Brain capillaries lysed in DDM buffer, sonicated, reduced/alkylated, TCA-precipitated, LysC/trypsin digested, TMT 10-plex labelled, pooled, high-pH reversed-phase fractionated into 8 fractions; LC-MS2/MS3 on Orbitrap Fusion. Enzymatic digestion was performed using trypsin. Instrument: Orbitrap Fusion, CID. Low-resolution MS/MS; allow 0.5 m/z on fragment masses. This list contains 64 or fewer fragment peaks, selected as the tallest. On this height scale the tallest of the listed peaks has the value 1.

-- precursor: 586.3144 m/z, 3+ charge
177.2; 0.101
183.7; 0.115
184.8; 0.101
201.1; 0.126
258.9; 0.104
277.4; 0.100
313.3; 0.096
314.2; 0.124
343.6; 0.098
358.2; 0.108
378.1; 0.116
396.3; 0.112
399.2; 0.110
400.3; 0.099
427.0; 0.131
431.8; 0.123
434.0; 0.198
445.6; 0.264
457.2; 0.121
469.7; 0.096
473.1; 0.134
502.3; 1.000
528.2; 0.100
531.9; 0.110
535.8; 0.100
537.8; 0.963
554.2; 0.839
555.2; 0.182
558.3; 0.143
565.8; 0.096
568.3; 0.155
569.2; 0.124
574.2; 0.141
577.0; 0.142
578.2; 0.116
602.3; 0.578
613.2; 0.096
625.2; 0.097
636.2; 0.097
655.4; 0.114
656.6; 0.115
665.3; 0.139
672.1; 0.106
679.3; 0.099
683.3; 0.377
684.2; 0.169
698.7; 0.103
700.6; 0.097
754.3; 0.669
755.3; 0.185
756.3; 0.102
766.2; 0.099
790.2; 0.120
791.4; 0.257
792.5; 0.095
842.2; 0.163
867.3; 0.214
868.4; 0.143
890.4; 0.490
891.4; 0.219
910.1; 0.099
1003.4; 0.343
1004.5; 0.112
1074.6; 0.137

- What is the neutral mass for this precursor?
  1755.921 Da, obtained as 3 × (m/z − 1.00728).

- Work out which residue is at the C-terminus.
  Histidine [H].

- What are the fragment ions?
  358.2 y3+ +TTH, 457.2 y4+ +V, 554.2 y5+ +P, 683.3 y6+ +E, 754.3 y7+ +A, 867.3 y8+ +I, 679.3 y12++, 791.4 b5+, 890.4 b6+ +V, 1003.4 b7+ +I, 502.3 b7++, 1074.6 b8+ +A, 537.8 b8++, 602.3 b9++ +E, 700.6 b11++ +PV, 665.3 y6-H2O+, 555.2 y5+ 13C, 684.2 y6+ 13C, 755.3 y7+ 13C, 792.5 b5+ 13C, 868.4 y8+ 13C, 891.4 b6+ 13C, 1004.5 b7+ 13C

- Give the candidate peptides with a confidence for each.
  [TMT6plex]-LGFEDVIAEPVTTH
Confidence: 99%
Runners-up: nothing close

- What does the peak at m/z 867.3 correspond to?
  Ion y8+ is the peak at m/z 867.3: the last 8 residues (IAEPVTTH), charge 1+.

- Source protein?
  Caveolin-2 (CAV2, P51636), residues 51 to 64.